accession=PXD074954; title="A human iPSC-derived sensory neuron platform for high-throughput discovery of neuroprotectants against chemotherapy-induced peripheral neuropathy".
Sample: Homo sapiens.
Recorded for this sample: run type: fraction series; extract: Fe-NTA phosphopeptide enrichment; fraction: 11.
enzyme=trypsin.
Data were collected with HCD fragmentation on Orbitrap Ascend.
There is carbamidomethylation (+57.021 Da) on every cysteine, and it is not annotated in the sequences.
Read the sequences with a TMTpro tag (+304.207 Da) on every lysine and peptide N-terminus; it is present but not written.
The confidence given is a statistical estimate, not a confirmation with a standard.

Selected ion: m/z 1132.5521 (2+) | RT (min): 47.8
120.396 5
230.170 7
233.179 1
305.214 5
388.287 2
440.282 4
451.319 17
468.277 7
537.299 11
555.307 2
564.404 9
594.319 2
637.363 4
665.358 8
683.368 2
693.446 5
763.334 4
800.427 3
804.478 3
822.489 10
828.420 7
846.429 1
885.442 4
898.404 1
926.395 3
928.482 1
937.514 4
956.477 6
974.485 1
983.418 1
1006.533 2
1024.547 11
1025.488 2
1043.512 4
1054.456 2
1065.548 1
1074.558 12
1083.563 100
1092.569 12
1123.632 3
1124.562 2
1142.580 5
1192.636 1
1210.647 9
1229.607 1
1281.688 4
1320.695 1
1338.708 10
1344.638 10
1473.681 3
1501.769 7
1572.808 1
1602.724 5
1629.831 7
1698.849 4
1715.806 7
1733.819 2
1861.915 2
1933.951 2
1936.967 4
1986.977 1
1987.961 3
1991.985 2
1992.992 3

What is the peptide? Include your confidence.
YS(ph)GAYGASVSDEELK (confident, 99%)

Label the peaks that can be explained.
451.319: y1, 564.404: y2, 693.446: y3, 822.489: y4, 937.514: y5, 1024.547: y6, 1210.647: y8, 1281.688: y9, 1338.708: y10, 1501.769: y11, 1572.808: y12, 1629.831: y13, 468.277: b1, 763.334: b4, 926.395: b5, 983.418: b6, 1054.456: b7, 804.478: y4-H2O, 1006.533: y6-H2O, 1192.636: y8-H2O, 1320.695: y10-H2O, 1698.849: y14-H3PO4, 537.299: b2-H3PO4, 594.319: b3-H3PO4, 665.358: b4-H3PO4, 828.420: b5-H3PO4, 885.442: b6-H3PO4, 956.477: b7-H3PO4, 1043.512: b8-H3PO4, 1142.580: b9-H3PO4, 1229.607: b10-H3PO4, 1344.638: b11-H3PO4, 1473.681: b12-H3PO4, 1602.724: b13-H3PO4, 1715.806: b14-H3PO4, 440.282: a1, 898.404: a5, 1083.563: precursor-H3PO4++, 305.214: cleaved tag

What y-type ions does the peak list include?
y1, y2, y3, y4, y5, y6, y8, y9, y10, y11, y12 and y13.

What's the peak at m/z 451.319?
The identity of the m/z 451.319 peak is y1: the last residue (K), charge 1+.